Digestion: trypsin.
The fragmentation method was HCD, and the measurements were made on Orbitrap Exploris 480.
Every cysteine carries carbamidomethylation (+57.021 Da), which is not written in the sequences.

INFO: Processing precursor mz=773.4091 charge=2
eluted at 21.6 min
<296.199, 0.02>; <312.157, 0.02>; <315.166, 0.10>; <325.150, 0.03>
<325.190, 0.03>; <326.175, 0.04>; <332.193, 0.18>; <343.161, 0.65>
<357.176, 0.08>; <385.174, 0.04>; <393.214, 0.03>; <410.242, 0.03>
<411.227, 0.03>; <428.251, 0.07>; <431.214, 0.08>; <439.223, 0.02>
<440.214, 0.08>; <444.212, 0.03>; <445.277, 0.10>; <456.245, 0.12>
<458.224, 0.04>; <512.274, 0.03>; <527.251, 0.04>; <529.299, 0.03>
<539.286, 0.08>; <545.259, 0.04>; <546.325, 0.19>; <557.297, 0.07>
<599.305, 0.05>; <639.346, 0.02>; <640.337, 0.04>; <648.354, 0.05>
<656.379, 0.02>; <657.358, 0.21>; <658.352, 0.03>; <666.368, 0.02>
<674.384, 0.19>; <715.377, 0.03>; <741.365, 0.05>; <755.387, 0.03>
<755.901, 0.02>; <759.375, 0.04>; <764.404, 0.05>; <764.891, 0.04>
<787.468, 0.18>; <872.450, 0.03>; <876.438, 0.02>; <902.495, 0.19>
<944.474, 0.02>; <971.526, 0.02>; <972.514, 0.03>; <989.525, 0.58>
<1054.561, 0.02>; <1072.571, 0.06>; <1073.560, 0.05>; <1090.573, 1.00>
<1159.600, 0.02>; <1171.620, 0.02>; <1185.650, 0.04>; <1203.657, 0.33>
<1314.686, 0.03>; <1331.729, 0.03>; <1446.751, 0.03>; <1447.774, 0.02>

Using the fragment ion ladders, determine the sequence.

Neutral mass 1544.804 Da (precursor m/z 773.4091, 2+).

y ions read from the C-terminal end; the starting point is water plus a proton (19.018):
y ion 332.193: +313.175 = residues left unassigned
y ion 445.277: +113.084 = L/I
y ion 546.325: +101.048 = T
y ion 674.384: +128.059 = Q
y ion 787.468: +113.084 = L/I
y ion 902.495: +115.027 = D
y ion 989.525: +87.030 = S
y ion 1090.573: +101.048 = T
y ion 1203.657: +113.084 = L/I
y ion 1331.729: +128.072 = Q
y ion 1446.751: +115.022 = D
What is left from the last y ion to MH+: 99.06 = V

From a start of one proton (1.007), the b ions read from the N-terminal end:
b ion 343.161: +342.154 = residues left unassigned
b ion 456.245: +113.084 = L/I
b ion 557.297: +101.052 = T

That gives VDQLTSDLQTL[313.175]; these steps do not settle the rest. L = Leu or Ile.

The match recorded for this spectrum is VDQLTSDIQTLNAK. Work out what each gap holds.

NAK accounts for the 313.175 gap (calc. 313.175).
The whole peptide comes to 1544.805 Da, against 1544.804 measured.

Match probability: 0.99
Fragment assignments: a3 315.166, b3-H2O 325.150, y3 332.193, b3 343.161, DQL internal 357.176, y4-NH3 428.251, b4-NH3 439.223, SDIQ internal 444.212, y4 445.277, b4 456.245, DQLT internal 458.224, y5-NH3 529.299, b5-H2O 539.286, y5 546.325, b5 557.297, y6-H2O 656.379, y6-NH3 657.358, y12(2+) 666.368, y6 674.384, parent-H2O(2+) 764.404, parent-NH3(2+) 764.891, y7 787.468, y8 902.495, y9-H2O 971.526, y9-NH3 972.514, y9 989.525, y10-H2O 1072.571, y10-NH3 1073.560, y10 1090.573, y11-H2O 1185.650, y11 1203.657, y12-NH3 1314.686, y12 1331.729, y13 1446.751